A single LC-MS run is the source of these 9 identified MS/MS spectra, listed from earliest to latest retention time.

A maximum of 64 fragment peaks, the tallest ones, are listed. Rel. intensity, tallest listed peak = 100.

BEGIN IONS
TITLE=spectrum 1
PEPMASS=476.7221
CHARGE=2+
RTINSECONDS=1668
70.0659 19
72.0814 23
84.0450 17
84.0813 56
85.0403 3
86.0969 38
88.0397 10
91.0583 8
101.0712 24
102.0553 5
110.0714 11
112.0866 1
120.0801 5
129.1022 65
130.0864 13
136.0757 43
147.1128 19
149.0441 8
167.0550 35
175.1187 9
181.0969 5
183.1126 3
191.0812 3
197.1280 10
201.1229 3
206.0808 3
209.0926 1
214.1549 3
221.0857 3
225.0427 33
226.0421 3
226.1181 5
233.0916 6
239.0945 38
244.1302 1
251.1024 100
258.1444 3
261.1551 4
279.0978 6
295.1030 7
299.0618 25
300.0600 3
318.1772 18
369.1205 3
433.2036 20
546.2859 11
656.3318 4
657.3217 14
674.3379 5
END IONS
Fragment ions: y1 +K at 147.1128 | y2 +N at 261.1551 | y3 +G at 318.1772 | y4 +D at 433.2036 | y5 +I at 546.2859 | b2 +DY at 279.0978 | y1-18 at 129.1022 | y1-17 at 130.0864 | y2-17 at 244.1302 | y6-18 at 656.3318 | y6-17 at 657.3217 | a1 at 88.0397 | a2 at 251.1024 | Q-17 immonium at 84.0450 | K-17 immonium at 84.0813 | L/I immonium at 86.0969 | Q immonium at 101.0712 | Y immonium at 136.0757
Proposed peptide: DYQIDGNK
Confidence: very strong
Modified residues: none
Formula: C40H61N11O16
Theoretical neutral mass: 951.4298 Da
Precursor mass error: -0.1 ppm
Intensity explained: 61%

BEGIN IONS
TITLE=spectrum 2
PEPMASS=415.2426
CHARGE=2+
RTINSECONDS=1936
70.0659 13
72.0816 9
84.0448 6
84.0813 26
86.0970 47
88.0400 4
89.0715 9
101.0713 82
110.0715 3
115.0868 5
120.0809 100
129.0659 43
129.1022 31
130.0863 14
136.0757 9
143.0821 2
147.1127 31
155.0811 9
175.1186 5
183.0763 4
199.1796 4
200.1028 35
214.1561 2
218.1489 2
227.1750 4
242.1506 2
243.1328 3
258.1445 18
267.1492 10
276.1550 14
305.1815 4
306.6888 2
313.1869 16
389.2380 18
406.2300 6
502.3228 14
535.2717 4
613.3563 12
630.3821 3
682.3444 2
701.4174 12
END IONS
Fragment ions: y1 +K at 147.1127 | y2 +E at 276.1550 | y3 +L at 389.2380 | y4 +I at 502.3228 | y5 +Q at 630.3821 | y6 +A at 701.4174 | b2 +GA at 129.0659 | b3 +A at 200.1028 | y1-18 at 129.1022 | y1-17 at 130.0863 | y2-18 at 258.1445 | y5-17 at 613.3563 | y5-18^2 at 306.6888 | a2 at 101.0713 | internal AA-28 at 115.0868 | internal AA at 143.0821 | internal IL-28 at 199.1796 | internal QI-28 at 214.1561 | internal IL at 227.1750 | internal QI at 242.1506 | internal LE at 243.1328 | internal AQI at 313.1869 | E-18 immonium at 84.0448 | K-17 immonium at 84.0813 | L/I immonium at 86.0970
Proposed peptide: GAAQILEK
Confidence: very strong
Modified residues: none
Formula: C36H64N10O12
Theoretical neutral mass: 828.4705 Da
Precursor mass error: +0.2 ppm
Intensity explained: 70%
Probable second peptide in the scan: FFETSAK/2 at m/z 415.21, with y2 at 218.1489 | y3 at 305.1815 | y4 at 406.2300 | y5 at 535.2717 | y6 at 682.3444

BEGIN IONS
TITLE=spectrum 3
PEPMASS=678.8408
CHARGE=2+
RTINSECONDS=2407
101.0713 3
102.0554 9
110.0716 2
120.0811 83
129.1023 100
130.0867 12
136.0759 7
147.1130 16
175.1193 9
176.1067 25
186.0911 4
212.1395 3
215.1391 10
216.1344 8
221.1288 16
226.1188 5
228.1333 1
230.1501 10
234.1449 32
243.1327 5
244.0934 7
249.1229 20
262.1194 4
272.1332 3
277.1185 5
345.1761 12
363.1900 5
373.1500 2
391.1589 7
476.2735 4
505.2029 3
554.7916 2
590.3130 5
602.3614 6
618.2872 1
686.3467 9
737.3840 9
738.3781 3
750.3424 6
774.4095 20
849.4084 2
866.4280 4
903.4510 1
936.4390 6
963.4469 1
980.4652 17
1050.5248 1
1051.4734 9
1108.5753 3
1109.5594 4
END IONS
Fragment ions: y1 +K at 147.1130 | y2 +S at 234.1449 | y3 +E at 363.1900 | y4 +L at 476.2735 | y5 +N at 590.3130 | y6 +F at 737.3840 | y7 +E at 866.4280 | y8 +N at 980.4652 | y9 +K at 1108.5753 | y9^2 at 554.7916 | b2 +FT at 249.1229 | y1-18 at 129.1023 | y1-17 at 130.0867 | y2-18 at 216.1344 | y3-18 at 345.1761 | y7-17 at 849.4084 | y8-17 at 963.4469 | b6-17 at 750.3424 | a2 at 221.1288 | internal TK-18 at 212.1395 | internal LE-28 at 215.1391 | internal NL at 228.1333 | internal TK at 230.1501 | internal LE at 243.1327 | internal NE at 244.0934 | internal FN at 262.1194 | internal EF at 277.1185 | internal NEF-18 at 373.1500 | internal NEF at 391.1589 | internal NEFN at 505.2029 | E immonium at 102.0554 | F immonium at 120.0811
Proposed peptide: FTKNEFNLESK
Confidence: very strong
Modified residues: none
Formula: C61H93N15O20
Theoretical neutral mass: 1355.6721 Da
Precursor mass error: -3.7 ppm
Intensity explained: 78%

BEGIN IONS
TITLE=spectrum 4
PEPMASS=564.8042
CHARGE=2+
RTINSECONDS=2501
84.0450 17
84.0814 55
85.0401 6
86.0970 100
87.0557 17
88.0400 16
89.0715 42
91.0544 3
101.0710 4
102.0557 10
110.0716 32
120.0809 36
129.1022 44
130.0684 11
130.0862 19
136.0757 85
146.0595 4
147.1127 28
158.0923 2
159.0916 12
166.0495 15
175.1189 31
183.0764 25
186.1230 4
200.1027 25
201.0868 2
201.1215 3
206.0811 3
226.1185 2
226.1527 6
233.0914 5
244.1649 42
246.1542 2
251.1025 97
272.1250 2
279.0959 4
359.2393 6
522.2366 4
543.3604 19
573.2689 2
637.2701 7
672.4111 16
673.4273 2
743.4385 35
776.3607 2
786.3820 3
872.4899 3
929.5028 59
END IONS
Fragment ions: y1 +R at 175.1189 | y2 +A at 246.1542 | y3 +L at 359.2393 | y5 +AI at 543.3604 | y7 +AE at 743.4385 | y8 +E at 872.4899 | y9 +G at 929.5028 | b2 +AQ at 200.1027 | y1-17 at 158.0923 | b2-17 at 183.0764 | internal AEA at 272.1250 | E-18 immonium at 84.0450 | L/I immonium at 86.0970 | Q immonium at 101.0710 | E immonium at 102.0557
Proposed peptide: AQGEAEAILAR
Confidence: very strong
Modified residues: none
Formula: C47H81N15O17
Theoretical neutral mass: 1127.5935 Da
Precursor mass error: +0.3 ppm
Intensity explained: 35%

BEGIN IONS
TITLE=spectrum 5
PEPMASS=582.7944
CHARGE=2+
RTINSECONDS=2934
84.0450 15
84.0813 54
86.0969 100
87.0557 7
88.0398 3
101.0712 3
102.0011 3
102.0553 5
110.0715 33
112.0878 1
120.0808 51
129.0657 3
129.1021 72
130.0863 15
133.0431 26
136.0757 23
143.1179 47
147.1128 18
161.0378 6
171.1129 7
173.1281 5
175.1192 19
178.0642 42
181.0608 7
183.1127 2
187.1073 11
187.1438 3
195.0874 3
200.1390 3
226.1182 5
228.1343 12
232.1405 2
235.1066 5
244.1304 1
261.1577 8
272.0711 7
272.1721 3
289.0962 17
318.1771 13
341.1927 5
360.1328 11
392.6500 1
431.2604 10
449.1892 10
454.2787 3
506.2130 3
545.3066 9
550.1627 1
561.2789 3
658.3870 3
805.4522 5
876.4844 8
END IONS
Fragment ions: y1 +K at 147.1128 | y2 +N at 261.1577 | y3 +G at 318.1771 | y4 +L at 431.2604 | y5 +N at 545.3066 | y6 +I at 658.3870 | y7 +F at 805.4522 | y8 +A at 876.4844 | b2 +C(+57.02)Q at 289.0962 | b3 +A at 360.1328 | y1-18 at 129.1021 | y1-17 at 130.0863 | y2-17 at 244.1304 | b2-17 at 272.0711 | a1 at 133.0431 | internal LG-28 at 143.1179 | internal LG at 171.1129 | internal IN-28 at 200.1390 | internal IN at 228.1343 | Q-17 immonium at 84.0450 | K-17 immonium at 84.0813 | L/I immonium at 86.0969 | N immonium at 87.0557 | Q immonium at 101.0712 | F immonium at 120.0808
Proposed peptide: C(+57.02)QAFINLGNK
Confidence: very strong
Modified residues: carbamidomethylation on C1
Formula: C50H81N15O15S
Theoretical neutral mass: 1163.5757 Da
Precursor mass error: -1.3 ppm
Intensity explained: 71%

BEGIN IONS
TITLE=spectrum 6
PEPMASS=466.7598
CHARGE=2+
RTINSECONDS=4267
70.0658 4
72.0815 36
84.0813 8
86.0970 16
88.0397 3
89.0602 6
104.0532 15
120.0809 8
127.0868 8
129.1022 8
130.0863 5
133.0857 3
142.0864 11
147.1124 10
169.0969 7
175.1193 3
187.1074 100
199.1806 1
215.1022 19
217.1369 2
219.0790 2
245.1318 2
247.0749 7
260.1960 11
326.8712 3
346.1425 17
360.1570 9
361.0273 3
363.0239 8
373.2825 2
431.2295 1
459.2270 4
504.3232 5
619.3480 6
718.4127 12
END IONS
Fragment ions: y1 +K at 147.1124 | y2 +L at 260.1960 | y3 +L at 373.2825 | y4 +M at 504.3232 | y5 +D at 619.3480 | y6 +V at 718.4127 | b2 +DV at 215.1022 | y1-18 at 129.1022 | y1-17 at 130.0863 | a1 at 88.0397 | a2 at 187.1074 | internal ML-28 at 217.1369 | internal DM-28 at 219.0790 | internal ML at 245.1318 | internal DM at 247.0749 | internal VDM at 346.1425 | internal DML at 360.1570 | internal VDML at 459.2270 | V immonium at 72.0815 | K-17 immonium at 84.0813 | L/I immonium at 86.0970 | M immonium at 104.0532
Proposed peptide: DVVDMLLK
Confidence: very strong
Modified residues: none
Formula: C41H73N9O13S
Theoretical neutral mass: 931.5049 Da
Precursor mass error: +0.2 ppm
Intensity explained: 82%

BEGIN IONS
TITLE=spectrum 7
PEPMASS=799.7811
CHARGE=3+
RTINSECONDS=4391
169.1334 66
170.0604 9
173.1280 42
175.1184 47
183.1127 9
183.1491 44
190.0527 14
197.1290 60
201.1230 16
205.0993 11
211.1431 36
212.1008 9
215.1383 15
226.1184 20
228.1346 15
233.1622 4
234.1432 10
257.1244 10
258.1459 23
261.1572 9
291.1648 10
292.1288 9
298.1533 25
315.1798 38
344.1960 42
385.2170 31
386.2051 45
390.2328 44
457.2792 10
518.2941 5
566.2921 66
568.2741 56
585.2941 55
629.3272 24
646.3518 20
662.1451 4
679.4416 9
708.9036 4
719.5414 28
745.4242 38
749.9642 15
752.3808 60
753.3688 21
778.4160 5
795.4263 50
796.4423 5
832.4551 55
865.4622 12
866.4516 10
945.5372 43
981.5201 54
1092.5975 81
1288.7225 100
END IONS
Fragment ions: y2 +SK at 234.1432 | y3 +G at 291.1648 | y4 +V at 390.2328 | y5 +Q at 518.2941 | y6 +Q at 646.3518 | y7 +V at 745.4242 | y8 +S at 832.4551 | y9 +L at 945.5372 | y10 +F at 1092.5975 | y12 +PV at 1288.7225 | y13^2 +K at 708.9036 | b5 at 585.2941 | b7 +PI at 795.4263 | b8 +W at 981.5201 | y6-17 at 629.3272 | b2-17 at 226.1184 | b5-17 at 568.2741 | b7-17 at 778.4160 | internal PV-28 at 169.1334 | internal LS-28 at 173.1280 | internal LS-18 at 183.1127 | internal PI-28 at 183.1491 | internal PV at 197.1290 | internal LS at 201.1230 | internal PI at 211.1431 | internal NP at 212.1008 | internal LN at 228.1346 | internal FL-28 at 233.1622 | internal QQ at 257.1244 | internal FL at 261.1572 | internal WK at 315.1798 | internal PVF at 344.1960 | internal PVFL at 457.2792
Proposed peptide: KNDLNPIWKPVFLSVQQVGSK
Confidence: very strong
Modified residues: none
Formula: C111H177N29O30
Theoretical neutral mass: 2396.3216 Da
Precursor mass error: -0.1 ppm
Intensity explained: 70%

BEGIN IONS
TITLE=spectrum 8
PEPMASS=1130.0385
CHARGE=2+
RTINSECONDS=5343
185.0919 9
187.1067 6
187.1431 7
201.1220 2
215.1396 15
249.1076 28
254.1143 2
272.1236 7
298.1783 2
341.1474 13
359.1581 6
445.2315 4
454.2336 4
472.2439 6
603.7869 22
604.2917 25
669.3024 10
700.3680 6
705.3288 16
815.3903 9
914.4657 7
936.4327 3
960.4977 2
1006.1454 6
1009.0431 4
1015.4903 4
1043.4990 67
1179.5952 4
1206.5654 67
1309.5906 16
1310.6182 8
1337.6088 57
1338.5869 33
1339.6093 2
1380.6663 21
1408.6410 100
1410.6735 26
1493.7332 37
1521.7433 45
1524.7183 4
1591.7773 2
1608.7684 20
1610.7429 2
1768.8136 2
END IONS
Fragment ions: y2 +TE at 249.1076 | b6 at 700.3680 | b7 +D at 815.3903 | b8 +V at 914.4657 | b9 +E at 1043.4990 | b10 +Y at 1206.5654 | b10^2 at 603.7869 | b11 +M at 1337.6088 | b11^2 at 669.3024 | b12 +A at 1408.6410 | b13 +L at 1521.7433 | b14 +S at 1608.7684 | y4-18 at 445.2315 | a2 at 187.1067 | a13 at 1493.7332 | internal TL-28 at 187.1431 | internal SL at 201.1220 | internal TL at 215.1396 | b10^2+i at 604.2917
Proposed peptide: DVESLRDVEYMALSSTTLTE
Confidence: very strong
Modified residues: none
Formula: C95H155N23O38S
Theoretical neutral mass: 2258.0624 Da
Precursor mass error: +0.0 ppm
Intensity explained: 73%

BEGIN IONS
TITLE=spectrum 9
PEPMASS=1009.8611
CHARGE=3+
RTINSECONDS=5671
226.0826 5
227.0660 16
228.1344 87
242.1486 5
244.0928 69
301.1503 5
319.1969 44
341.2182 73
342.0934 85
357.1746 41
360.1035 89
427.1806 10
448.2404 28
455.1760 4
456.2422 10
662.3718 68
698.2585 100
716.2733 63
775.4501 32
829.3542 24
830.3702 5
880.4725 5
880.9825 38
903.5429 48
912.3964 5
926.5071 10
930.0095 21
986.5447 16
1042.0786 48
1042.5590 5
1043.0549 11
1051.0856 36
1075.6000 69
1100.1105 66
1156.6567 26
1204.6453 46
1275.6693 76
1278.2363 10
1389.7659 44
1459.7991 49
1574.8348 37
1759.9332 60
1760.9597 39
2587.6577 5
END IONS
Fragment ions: y3 +TAK at 319.1969 | y4 +E at 448.2404 | y6 +TL at 662.3718 | y7 +I at 775.4501 | y8 +K at 903.5429 | y10 +GD at 1075.6000 | y11 +E at 1204.6453 | y12 +A at 1275.6693 | y14 +AL at 1459.7991 | y15 +D at 1574.8348 | y17 +GK at 1759.9332 | y17^2 at 880.4725 | y18^2 +V at 930.0095 | y19^2 +L at 986.5447 | y21^2 +VQ at 1100.1105 | y22^2 +I at 1156.6567 | b3 +EDD at 360.1035 | b6 +LNE at 716.2733 | b7 +I at 829.3542 | y20-17^2 at 1042.0786 | b2-18 at 227.0660 | b3-18 at 342.0934 | b4-18 at 455.1760 | b6-18 at 698.2585 | internal NE-18 at 226.0826 | internal LN at 228.1344 | internal QL at 242.1486 | internal NE at 244.0928 | internal GKD at 301.1503 | internal IVQ at 341.2182 | internal LNE at 357.1746 | internal NEIV at 456.2422
Proposed peptide: EDDLNEIVQLVGKDALAEGDKITLETAK
Confidence: very strong
Modified residues: none
Formula: C130H219N33O49
Theoretical neutral mass: 3026.5659 Da
Precursor mass error: -1.5 ppm
Intensity explained: 87%

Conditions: organism=Arabidopsis thaliana. Sample details: strain: Col-0; material: roots; treatment: naphthyl acetic acid; dose: 5 µM; time: 3 days after treatment (17 days growth); medium: 0.3x Murashige and Skoog, 1% sucrose, liquid; extract: anti-GFP co-immunoprecipitation of crosslinked microsomes. Cleavage enzyme: trypsin. Source instrument: Q Exactive.